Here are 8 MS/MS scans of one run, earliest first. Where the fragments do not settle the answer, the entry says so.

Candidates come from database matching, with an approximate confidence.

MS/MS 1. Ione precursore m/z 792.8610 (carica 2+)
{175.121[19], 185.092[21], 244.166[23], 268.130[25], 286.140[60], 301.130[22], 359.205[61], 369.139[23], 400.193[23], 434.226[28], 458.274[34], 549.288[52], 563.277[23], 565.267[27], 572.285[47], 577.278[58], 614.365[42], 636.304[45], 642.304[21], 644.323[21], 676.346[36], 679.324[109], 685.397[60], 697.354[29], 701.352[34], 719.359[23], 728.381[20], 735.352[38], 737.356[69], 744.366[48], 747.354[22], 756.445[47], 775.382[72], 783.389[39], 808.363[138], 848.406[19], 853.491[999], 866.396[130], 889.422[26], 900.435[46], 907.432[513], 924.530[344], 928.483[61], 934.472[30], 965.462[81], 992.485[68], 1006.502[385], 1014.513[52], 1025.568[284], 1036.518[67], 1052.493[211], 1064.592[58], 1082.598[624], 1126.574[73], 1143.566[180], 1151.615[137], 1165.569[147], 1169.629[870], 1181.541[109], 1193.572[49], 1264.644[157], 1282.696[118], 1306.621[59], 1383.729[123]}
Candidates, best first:
1) AETTESVETAMTDAK with an M+1 precursor - highly likely
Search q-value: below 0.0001
Explained peaks:
{175.121[19] = ?, 185.092[21] = ?, 244.166[23] = ?, 268.130[25] = ?, 286.140[60] = ?, 301.130[22] = ?, 359.205[61] = ?, 369.139[23] = ?, 400.193[23] = ?, 434.226[28] = y4, 458.274[34] = ?, 549.288[52] = ?, 563.277[23] = ?, 565.267[27] = y5, 572.285[47] = ?, 577.278[58] = ?, 614.365[42] = ?, 636.304[45] = y6, 642.304[21] = ?, 644.323[21] = ?, 676.346[36] = ?, 679.324[109] = ?, 685.397[60] = ?, 697.354[29] = ?, 701.352[34] = ?, 719.359[23] = ?, 728.381[20] = ?, 735.352[38] = ?, 737.356[69] = y7, 744.366[48] = ?, 747.354[22] = ?, 756.445[47] = ?, 775.382[72] = ?, 783.389[39] = ?, 808.363[138] = ?, 848.406[19] = ?, 853.491[999] = ?, 866.396[130] = y8, 889.422[26] = ?, 900.435[46] = ?, 907.432[513] = ?, 924.530[344] = ?, 928.483[61] = ?, 934.472[30] = ?, 965.462[81] = y9, 992.485[68] = ?, 1006.502[385] = ?, 1014.513[52] = ?, 1025.568[284] = ?, 1036.518[67] = ?, 1052.493[211] = y10, 1064.592[58] = ?, 1082.598[624] = ?, 1126.574[73] = ?, 1143.566[180] = ?, 1151.615[137] = ?, 1165.569[147] = ?, 1169.629[870] = ?, 1181.541[109] = y11, 1193.572[49] = ?, 1264.644[157] = ?, 1282.696[118] = ?, 1306.621[59] = ?, 1383.729[123] = ?}

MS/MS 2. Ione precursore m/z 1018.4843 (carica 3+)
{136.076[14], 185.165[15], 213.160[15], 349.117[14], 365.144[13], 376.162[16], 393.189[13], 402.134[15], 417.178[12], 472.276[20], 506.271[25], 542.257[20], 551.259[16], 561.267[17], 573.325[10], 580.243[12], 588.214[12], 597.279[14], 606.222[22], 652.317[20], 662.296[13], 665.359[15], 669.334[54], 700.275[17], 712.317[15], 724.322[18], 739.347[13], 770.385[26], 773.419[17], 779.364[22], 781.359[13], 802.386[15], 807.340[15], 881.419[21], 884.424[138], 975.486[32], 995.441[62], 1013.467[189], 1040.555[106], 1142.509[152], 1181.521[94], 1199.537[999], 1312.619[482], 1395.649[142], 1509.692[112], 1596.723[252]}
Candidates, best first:
1) FGFYEVFKVLYSNM[+15.9949]LGEENTYLW[+31.9898]R - about even
Explained peaks:
{136.076[14] = immonium Y, 185.165[15] = internal VL-CO, 213.160[15] = internal VL, 349.117[14] = internal SNM[+15.9949], 365.144[13] = internal YSN, 376.162[16] = y2-NH3, 393.189[13] = y2, 402.134[15] = ?, 417.178[12] = ?, 472.276[20] = ?, 506.271[25] = y3, 542.257[20] = ?, 551.259[16] = ?, 561.267[17] = ?, 573.325[10] = ?, 580.243[12] = ?, 588.214[12] = ?, 597.279[14] = ?, 606.222[22] = ?, 652.317[20] = ?, 662.296[13] = ?, 665.359[15] = ?, 669.334[54] = y4, 700.275[17] = ?, 712.317[15] = ?, 724.322[18] = ?, 739.347[13] = ?, 770.385[26] = y5, 773.419[17] = ?, 779.364[22] = ?, 781.359[13] = ?, 802.386[15] = ?, 807.340[15] = ?, 881.419[21] = ?, 884.424[138] = y6, 975.486[32] = ?, 995.441[62] = ?, 1013.467[189] = y7, 1040.555[106] = ?, 1142.509[152] = y8, 1181.521[94] = y9-H2O, 1199.537[999] = y9, 1312.619[482] = y10, 1395.649[142] = y11-CH4SO, 1509.692[112] = y12-CH4SO, 1596.723[252] = y13-CH4SO}

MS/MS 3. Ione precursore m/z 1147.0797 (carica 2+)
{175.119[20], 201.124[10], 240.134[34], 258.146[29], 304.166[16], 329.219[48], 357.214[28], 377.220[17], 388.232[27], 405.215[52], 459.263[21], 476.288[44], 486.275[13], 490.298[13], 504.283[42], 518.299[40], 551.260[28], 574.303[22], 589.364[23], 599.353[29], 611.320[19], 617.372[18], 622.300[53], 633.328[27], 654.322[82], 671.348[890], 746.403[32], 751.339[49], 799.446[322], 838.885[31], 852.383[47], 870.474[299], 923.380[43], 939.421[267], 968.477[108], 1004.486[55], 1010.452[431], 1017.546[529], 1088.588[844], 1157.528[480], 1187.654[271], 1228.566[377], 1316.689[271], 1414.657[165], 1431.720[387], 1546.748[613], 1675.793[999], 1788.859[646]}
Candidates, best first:
1) VTGVFIEDDEVAFAKPGENVR with an M+1 precursor - almost certain
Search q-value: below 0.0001
Explained peaks:
{175.119[20] = y1, 201.124[10] = b2, 240.134[34] = b3-H2O, 258.146[29] = b3, 304.166[16] = internal GVF, 329.219[48] = a4, 357.214[28] = b4, 377.220[17] = ?, 388.232[27] = y3, 405.215[52] = internal TGVF, 459.263[21] = ?, 476.288[44] = a5, 486.275[13] = b5-H2O, 490.298[13] = ?, 504.283[42] = b5, 518.299[40] = ?, 551.260[28] = ?, 574.303[22] = y5, 589.364[23] = ?, 599.353[29] = b6-H2O, 611.320[19] = ?, 617.372[18] = b6, 622.300[53] = ?, 633.328[27] = ?, 654.322[82] = y6-NH3, 671.348[890] = y6, 746.403[32] = b7, 751.339[49] = ?, 799.446[322] = y7, 838.885[31] = ?, 852.383[47] = ?, 870.474[299] = y8, 923.380[43] = ?, 939.421[267] = ?, 968.477[108] = y17++, 1004.486[55] = ?, 1010.452[431] = ?, 1017.546[529] = y9, 1088.588[844] = y10, 1157.528[480] = ?, 1187.654[271] = y11, 1228.566[377] = ?, 1316.689[271] = y12, 1414.657[165] = ?, 1431.720[387] = y13, 1546.748[613] = y14, 1675.793[999] = y15, 1788.859[646] = y16}

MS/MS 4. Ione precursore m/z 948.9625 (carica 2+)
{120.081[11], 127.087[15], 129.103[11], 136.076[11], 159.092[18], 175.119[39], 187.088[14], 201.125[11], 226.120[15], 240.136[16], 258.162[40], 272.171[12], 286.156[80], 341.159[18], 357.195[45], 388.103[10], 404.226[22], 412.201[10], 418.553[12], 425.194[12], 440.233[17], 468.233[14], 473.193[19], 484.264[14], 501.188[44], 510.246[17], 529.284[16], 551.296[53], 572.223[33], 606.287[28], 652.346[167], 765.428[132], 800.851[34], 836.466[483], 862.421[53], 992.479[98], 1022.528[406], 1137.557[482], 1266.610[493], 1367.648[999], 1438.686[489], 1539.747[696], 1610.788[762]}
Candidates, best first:
1) VWATATEDADALTFGATR with an M+1 precursor - almost certain
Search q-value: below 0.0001
Explained peaks:
{120.081[11] = immonium F, 127.087[15] = ?, 129.103[11] = ?, 136.076[11] = ?, 159.092[18] = immonium W, 175.119[39] = y1, 187.088[14] = ?, 201.125[11] = ?, 226.120[15] = ?, 240.136[16] = ?, 258.162[40] = a2, 272.171[12] = ?, 286.156[80] = b2, 341.159[18] = ?, 357.195[45] = b3, 388.103[10] = ?, 404.226[22] = y4, 412.201[10] = ?, 418.553[12] = ?, 425.194[12] = ?, 440.233[17] = b4-H2O, 468.233[14] = ?, 473.193[19] = ?, 484.264[14] = ?, 501.188[44] = ?, 510.246[17] = ?, 529.284[16] = b5, 551.296[53] = y5, 572.223[33] = ?, 606.287[28] = ?, 652.346[167] = y6, 765.428[132] = y7, 800.851[34] = ?, 836.466[483] = y8, 862.421[53] = ?, 992.479[98] = ?, 1022.528[406] = y10, 1137.557[482] = y11, 1266.610[493] = y12, 1367.648[999] = y13, 1438.686[489] = y14, 1539.747[696] = y15, 1610.788[762] = ?}

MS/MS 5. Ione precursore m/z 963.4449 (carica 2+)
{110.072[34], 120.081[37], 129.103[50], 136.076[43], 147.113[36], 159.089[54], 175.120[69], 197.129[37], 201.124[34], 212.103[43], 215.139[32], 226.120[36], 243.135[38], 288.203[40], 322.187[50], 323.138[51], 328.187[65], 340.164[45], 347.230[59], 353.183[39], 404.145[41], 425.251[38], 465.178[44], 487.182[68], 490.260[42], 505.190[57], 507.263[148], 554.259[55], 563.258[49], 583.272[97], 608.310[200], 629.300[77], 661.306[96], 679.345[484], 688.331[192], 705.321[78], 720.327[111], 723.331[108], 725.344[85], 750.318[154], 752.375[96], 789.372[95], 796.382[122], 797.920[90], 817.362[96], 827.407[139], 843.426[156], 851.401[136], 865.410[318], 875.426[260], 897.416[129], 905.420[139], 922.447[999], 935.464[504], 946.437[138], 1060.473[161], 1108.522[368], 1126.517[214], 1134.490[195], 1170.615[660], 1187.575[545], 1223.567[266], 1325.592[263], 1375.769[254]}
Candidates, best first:
1) LVDESGTDWGWATC[+57.0215]LSK with an M+1 precursor - almost certain
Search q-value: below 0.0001
Explained peaks:
{110.072[34] = ?, 120.081[37] = ?, 129.103[50] = y1-H2O, 136.076[43] = ?, 147.113[36] = y1, 159.089[54] = immonium W, 175.120[69] = ?, 197.129[37] = ?, 201.124[34] = ?, 212.103[43] = ?, 215.139[32] = ?, 226.120[36] = ?, 243.135[38] = ?, 288.203[40] = ?, 322.187[50] = ?, 323.138[51] = ?, 328.187[65] = b3, 340.164[45] = ?, 347.230[59] = y3, 353.183[39] = ?, 404.145[41] = ?, 425.251[38] = ?, 465.178[44] = ?, 487.182[68] = ?, 490.260[42] = ?, 505.190[57] = ?, 507.263[148] = y4, 554.259[55] = ?, 563.258[49] = ?, 583.272[97] = b6-H2O, 608.310[200] = y5, 629.300[77] = ?, 661.306[96] = ?, 679.345[484] = y6, 688.331[192] = ?, 705.321[78] = ?, 720.327[111] = ?, 723.331[108] = ?, 725.344[85] = ?, 750.318[154] = ?, 752.375[96] = ?, 789.372[95] = ?, 796.382[122] = ?, 797.920[90] = ?, 817.362[96] = b8, 827.407[139] = ?, 843.426[156] = ?, 851.401[136] = ?, 865.410[318] = ?, 875.426[260] = ?, 897.416[129] = ?, 905.420[139] = y8-NH3, 922.447[999] = y8, 935.464[504] = ?, 946.437[138] = ?, 1060.473[161] = b10, 1108.522[368] = y9, 1126.517[214] = ?, 1134.490[195] = ?, 1170.615[660] = ?, 1187.575[545] = ?, 1223.567[266] = y10, 1325.592[263] = ?, 1375.769[254] = ?}

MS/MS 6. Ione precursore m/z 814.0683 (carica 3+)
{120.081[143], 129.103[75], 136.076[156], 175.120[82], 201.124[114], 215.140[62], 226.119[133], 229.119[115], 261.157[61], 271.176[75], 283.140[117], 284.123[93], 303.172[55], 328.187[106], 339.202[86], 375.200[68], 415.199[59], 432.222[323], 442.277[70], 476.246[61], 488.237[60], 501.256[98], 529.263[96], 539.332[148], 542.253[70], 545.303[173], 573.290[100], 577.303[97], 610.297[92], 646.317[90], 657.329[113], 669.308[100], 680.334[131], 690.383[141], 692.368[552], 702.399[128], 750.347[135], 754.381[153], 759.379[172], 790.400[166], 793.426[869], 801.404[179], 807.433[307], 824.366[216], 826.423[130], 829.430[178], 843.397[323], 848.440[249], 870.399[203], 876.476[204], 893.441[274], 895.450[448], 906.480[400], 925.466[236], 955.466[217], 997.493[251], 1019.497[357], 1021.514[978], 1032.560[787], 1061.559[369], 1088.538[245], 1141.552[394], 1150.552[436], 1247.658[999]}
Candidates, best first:
1) AGAVETPADLAYEEDLTFLGNGGK with an M+2 precursor - highly likely
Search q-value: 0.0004
Explained peaks:
{120.081[143] = immonium F, 129.103[75] = y1-H2O, 136.076[156] = immonium Y, 175.120[82] = ?, 201.124[114] = ?, 215.140[62] = ?, 226.119[133] = ?, 229.119[115] = ?, 261.157[61] = y3, 271.176[75] = ?, 283.140[117] = ?, 284.123[93] = internal PAD, 303.172[55] = ?, 328.187[106] = ?, 339.202[86] = ?, 375.200[68] = y4, 415.199[59] = y5-NH3, 432.222[323] = y5, 442.277[70] = ?, 476.246[61] = ?, 488.237[60] = ?, 501.256[98] = ?, 529.263[96] = b6, 539.332[148] = ?, 542.253[70] = ?, 545.303[173] = y6, 573.290[100] = ?, 577.303[97] = ?, 610.297[92] = ?, 646.317[90] = ?, 657.329[113] = ?, 669.308[100] = ?, 680.334[131] = ?, 690.383[141] = ?, 692.368[552] = y7, 702.399[128] = ?, 750.347[135] = ?, 754.381[153] = ?, 759.379[172] = ?, 790.400[166] = ?, 793.426[869] = y8, 801.404[179] = ?, 807.433[307] = ?, 824.366[216] = ?, 826.423[130] = ?, 829.430[178] = ?, 843.397[323] = ?, 848.440[249] = ?, 870.399[203] = ?, 876.476[204] = ?, 893.441[274] = ?, 895.450[448] = ?, 906.480[400] = ?, 925.466[236] = b10, 955.466[217] = y18++, 997.493[251] = ?, 1019.497[357] = ?, 1021.514[978] = ?, 1032.560[787] = ?, 1061.559[369] = ?, 1088.538[245] = ?, 1141.552[394] = b12-H2O, 1150.552[436] = ?, 1247.658[999] = ?}

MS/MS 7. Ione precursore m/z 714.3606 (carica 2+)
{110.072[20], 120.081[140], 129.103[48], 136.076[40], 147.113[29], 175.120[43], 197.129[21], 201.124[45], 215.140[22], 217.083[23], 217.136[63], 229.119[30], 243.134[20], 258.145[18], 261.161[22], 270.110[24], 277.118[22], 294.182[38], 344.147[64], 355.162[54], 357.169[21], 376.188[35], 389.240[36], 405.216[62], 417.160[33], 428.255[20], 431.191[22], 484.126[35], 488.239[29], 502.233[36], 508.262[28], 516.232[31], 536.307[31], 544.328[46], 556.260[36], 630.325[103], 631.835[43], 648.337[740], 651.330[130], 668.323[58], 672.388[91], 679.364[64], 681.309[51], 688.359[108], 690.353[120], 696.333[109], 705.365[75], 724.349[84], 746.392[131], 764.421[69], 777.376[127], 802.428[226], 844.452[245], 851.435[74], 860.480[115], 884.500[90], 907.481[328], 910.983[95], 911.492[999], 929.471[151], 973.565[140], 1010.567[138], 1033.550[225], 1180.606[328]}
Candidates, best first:
1) ATDEVFIDFLEK with an M+1 precursor - almost certain
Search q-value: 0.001
Explained peaks:
{110.072[20] = ?, 120.081[140] = immonium F, 129.103[48] = y1-H2O, 136.076[40] = ?, 147.113[29] = y1, 175.120[43] = ?, 197.129[21] = ?, 201.124[45] = ?, 215.140[22] = ?, 217.083[23] = ?, 217.136[63] = ?, 229.119[30] = ?, 243.134[20] = ?, 258.145[18] = y2-H2O, 261.161[22] = ?, 270.110[24] = b3-H2O, 277.118[22] = ?, 294.182[38] = ?, 344.147[64] = internal DEV, 355.162[54] = ?, 357.169[21] = ?, 376.188[35] = internal EVF, 389.240[36] = y3, 405.216[62] = ?, 417.160[33] = b4, 428.255[20] = ?, 431.191[22] = ?, 484.126[35] = ?, 488.239[29] = a5, 502.233[36] = ?, 508.262[28] = ?, 516.232[31] = b5, 536.307[31] = y4, 544.328[46] = ?, 556.260[36] = ?, 630.325[103] = ?, 631.835[43] = ?, 648.337[740] = ?, 651.330[130] = y5, 668.323[58] = ?, 672.388[91] = ?, 679.364[64] = ?, 681.309[51] = ?, 688.359[108] = ?, 690.353[120] = ?, 696.333[109] = ?, 705.365[75] = ?, 724.349[84] = ?, 746.392[131] = ?, 764.421[69] = y6, 777.376[127] = ?, 802.428[226] = ?, 844.452[245] = ?, 851.435[74] = ?, 860.480[115] = ?, 884.500[90] = ?, 907.481[328] = ?, 910.983[95] = ?, 911.492[999] = y7, 929.471[151] = ?, 973.565[140] = ?, 1010.567[138] = y8, 1033.550[225] = ?, 1180.606[328] = ?}

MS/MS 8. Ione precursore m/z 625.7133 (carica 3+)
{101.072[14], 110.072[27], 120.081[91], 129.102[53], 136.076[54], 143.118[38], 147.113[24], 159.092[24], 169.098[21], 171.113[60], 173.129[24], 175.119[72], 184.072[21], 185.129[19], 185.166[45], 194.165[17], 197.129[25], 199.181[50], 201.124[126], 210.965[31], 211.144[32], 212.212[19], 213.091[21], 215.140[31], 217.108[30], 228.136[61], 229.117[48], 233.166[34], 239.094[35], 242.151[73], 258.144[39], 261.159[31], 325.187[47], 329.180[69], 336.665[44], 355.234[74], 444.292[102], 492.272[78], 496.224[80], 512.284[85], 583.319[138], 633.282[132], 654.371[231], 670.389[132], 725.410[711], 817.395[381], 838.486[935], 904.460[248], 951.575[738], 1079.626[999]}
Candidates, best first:
1) LGATVQLIQLLAALH[+57.0215]TR - more likely than not
Explained peaks:
{101.072[14] = immonium Q, 110.072[27] = immonium H, 120.081[91] = ?, 129.102[53] = ?, 136.076[54] = ?, 143.118[38] = a2, 147.113[24] = ?, 159.092[24] = ?, 169.098[21] = ?, 171.113[60] = b2, 173.129[24] = internal TV-CO, 175.119[72] = y1, 184.072[21] = ?, 185.129[19] = internal LA, 185.166[45] = ?, 194.165[17] = ?, 197.129[25] = ?, 199.181[50] = ?, 201.124[126] = internal TV, 210.965[31] = ?, 211.144[32] = ?, 212.212[19] = ?, 213.091[21] = ?, 215.140[31] = ?, 217.108[30] = ?, 228.136[61] = internal VQ, 229.117[48] = ?, 233.166[34] = ?, 239.094[35] = ?, 242.151[73] = b3, 258.144[39] = ?, 261.159[31] = ?, 325.187[47] = b4-H2O, 329.180[69] = internal TVQ, 336.665[44] = ?, 355.234[74] = internal QLI, 444.292[102] = ?, 492.272[78] = ?, 496.224[80] = ?, 512.284[85] = ?, 583.319[138] = ?, 633.282[132] = ?, 654.371[231] = y5, 670.389[132] = ?, 725.410[711] = y6, 817.395[381] = ?, 838.486[935] = y7, 904.460[248] = ?, 951.575[738] = y8, 1079.626[999] = y9}

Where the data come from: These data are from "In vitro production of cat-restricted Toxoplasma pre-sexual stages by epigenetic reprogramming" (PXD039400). Species in the dataset: Homo sapiens and Toxoplasma gondii RH. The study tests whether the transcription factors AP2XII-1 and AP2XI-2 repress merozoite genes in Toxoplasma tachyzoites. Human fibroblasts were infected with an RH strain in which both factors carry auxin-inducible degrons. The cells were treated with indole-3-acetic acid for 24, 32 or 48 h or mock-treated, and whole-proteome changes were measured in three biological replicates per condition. Sample conditions: strain: RH AP2XII-1 mAID / AP2XI-2 mAID; material: infected human foreskin fibroblast cells; genotype: AP2XII-1 and AP2XI-2 conditional double knockdown (auxin-inducible degron); treatment: indole-3-acetic acid (AP2 depletion); time: 48 h; medium: DMEM with 10% fetal bovine serum. Digestion enzyme: trypsin. Instrument of acquisition: Q Exactive HF.